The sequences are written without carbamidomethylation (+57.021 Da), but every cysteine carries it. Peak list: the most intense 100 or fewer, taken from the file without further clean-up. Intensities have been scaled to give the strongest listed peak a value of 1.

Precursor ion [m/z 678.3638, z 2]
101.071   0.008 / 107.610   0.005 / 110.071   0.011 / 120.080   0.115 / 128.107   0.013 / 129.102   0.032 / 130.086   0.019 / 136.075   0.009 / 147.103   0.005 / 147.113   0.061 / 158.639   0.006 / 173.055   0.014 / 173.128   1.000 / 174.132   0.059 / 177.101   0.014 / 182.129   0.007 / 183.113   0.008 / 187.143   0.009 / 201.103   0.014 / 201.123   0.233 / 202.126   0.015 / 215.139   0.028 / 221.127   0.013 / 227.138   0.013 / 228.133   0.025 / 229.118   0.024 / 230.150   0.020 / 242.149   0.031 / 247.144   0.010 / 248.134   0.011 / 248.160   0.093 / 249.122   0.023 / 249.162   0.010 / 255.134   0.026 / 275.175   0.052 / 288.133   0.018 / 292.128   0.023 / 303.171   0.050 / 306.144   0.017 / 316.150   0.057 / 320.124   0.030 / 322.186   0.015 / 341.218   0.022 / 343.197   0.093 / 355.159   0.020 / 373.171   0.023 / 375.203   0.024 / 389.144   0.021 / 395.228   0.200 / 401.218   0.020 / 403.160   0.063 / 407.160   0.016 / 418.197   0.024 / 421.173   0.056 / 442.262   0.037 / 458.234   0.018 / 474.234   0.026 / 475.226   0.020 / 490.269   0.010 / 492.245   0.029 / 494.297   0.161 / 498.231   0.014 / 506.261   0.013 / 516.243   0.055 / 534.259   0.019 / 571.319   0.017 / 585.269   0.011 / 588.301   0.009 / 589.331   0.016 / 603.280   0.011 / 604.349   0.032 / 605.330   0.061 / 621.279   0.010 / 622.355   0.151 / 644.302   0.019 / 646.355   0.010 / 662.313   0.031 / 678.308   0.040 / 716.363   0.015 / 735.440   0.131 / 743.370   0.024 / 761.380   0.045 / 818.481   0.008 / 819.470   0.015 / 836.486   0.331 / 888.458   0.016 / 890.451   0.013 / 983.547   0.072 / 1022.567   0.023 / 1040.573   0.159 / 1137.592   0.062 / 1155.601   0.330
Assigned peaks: 147.113 y1, 248.160 y2, 395.228 y3, 494.297 y4, 622.355 y5, 735.440 y6, 836.486 y7, 983.547 y8, 1040.573 y9, 1155.601 y10, 201.123 b2, 316.150 b3, 373.171 b4, 129.102 y1-H2O, 130.086 y1-NH3, 230.150 y2-H2O, 604.349 y5-H2O, 605.330 y5-NH3, 818.481 y7-H2O, 1022.567 y9-H2O, 1137.592 y10-H2O, 183.113 b2-H2O, 355.159 b4-H2O, 603.280 b6-H2O, 716.363 b7-H2O, 173.128 a2, 173.055 int(DG), 187.143 int(TI-CO), 215.139 int(TI), 221.127 int(FT-CO), 228.133 int(QV), 229.118 int(LD), 242.149 int(IQ), 247.144 int(VF), 249.122 int(FT), 288.133 int(GFT-H2O), 306.144 int(GFT), 320.124 int(DGF), 341.218 int(IQV), 343.197 int(TIQ), 375.203 int(QVF), 421.173 int(DGFT), 442.262 int(TIQV), 490.269 int(FTIQ), 101.071 Imm-Q, 120.080 Imm-F, 174.132 a2 iso1, 202.126 b2 iso1, 249.162 y2 iso1
Peptide call: SLDGFTIQVFTK
ID confidence: very strong
Alternatives: -
Theoretical neutral mass: 1354.7133 Da
Share of listed intensity explained: 82%
Backbone bonds with an ion: 10 of 11
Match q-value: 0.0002
Order not shown by the fragments: S1-L2

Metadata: The proteins had been digested by trypsin. Mass spectrometer: Orbitrap Fusion Lumos.